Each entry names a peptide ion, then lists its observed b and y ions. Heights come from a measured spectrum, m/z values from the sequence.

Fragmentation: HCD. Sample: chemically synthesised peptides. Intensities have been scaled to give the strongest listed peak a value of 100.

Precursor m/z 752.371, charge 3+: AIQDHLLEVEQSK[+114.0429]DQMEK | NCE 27
147.11	30	y1+
185.13	20	b2+
276.16	17	y2+
313.19	6	b3+
407.20	18	y3+
460.75	12	b8++
490.23	20	y7++
510.28	11	b9++
535.25	25	y4+
554.26	10	y8++
565.27	17	b5+
650.28	38	y5+
668.31	9	y10++
678.36	31	b6+
791.44	32	b7+
860.93	12	b14++
892.42	27	y6+
914.45	12	y14++
920.48	100	b8+
971.96	17	y15++
979.45	60	y7+
1019.55	59	b9+
1035.99	12	y16++
1107.51	31	y8+
1148.59	46	b10+
1236.55	23	y9+
1276.65	12	b11+

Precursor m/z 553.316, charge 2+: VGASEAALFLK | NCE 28
147.11	9	y1+
157.10	58	b2+
228.13	28	b3+
260.20	10	y2+
315.17	7	b4+
396.24	2	y7++
407.27	16	y3+
439.75	7	y8++
444.21	5	b5+
475.27	6	y9++
503.78	2	y10++
515.25	2	b6+
520.35	12	y4+
586.28	2	b7+
591.39	22	y5+
662.42	48	y6+
699.37	2	b8+
791.47	37	y7+
846.44	3	b9+
878.50	73	y8+
949.54	45	y9+
959.52	2	b10+
1006.56	100	y10+

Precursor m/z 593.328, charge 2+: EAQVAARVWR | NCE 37
175.12	100	y1+
201.09	15	b2+
329.15	64	b3+
344.21	3	y5++
361.20	20	y2+
379.72	10	y6++
428.21	10	b4+
429.26	14	y7++
460.27	27	y3+
493.29	27	y8++
499.25	3	b5+
528.81	88	y9++
616.37	2	y4+
687.40	7	y5+
726.39	19	b7+
758.44	20	y6+
825.46	15	b8+
857.51	12	y7+
985.57	5	y8+
1011.54	24	b9+

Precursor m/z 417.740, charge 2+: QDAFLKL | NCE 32
132.10	22	y1+
244.09	12	b2+
260.20	100	y2+
260.68	4	y4++
315.13	17	b3+
352.19	11	b6++
373.28	35	y3+
462.20	6	b4+
520.35	22	y4+
591.39	13	y5+
706.41	7	y6+

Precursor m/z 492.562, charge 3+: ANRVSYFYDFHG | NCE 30
171.60	2	b3++
213.10	74	y2+
264.65	5	b5++
319.63	10	y5++
342.19	14	b3+
346.18	3	b6++
360.17	48	y3+
393.17	7	y6++
419.71	1	b7++
441.26	9	b4+
475.19	58	y4+
518.21	3	y8++
528.29	52	b5+
638.26	100	y5+
645.80	3	y10++
691.35	90	b6+
702.82	7	y11++
785.33	32	y6+
838.42	24	b7+
948.39	3	y7+
1035.42	2	y8+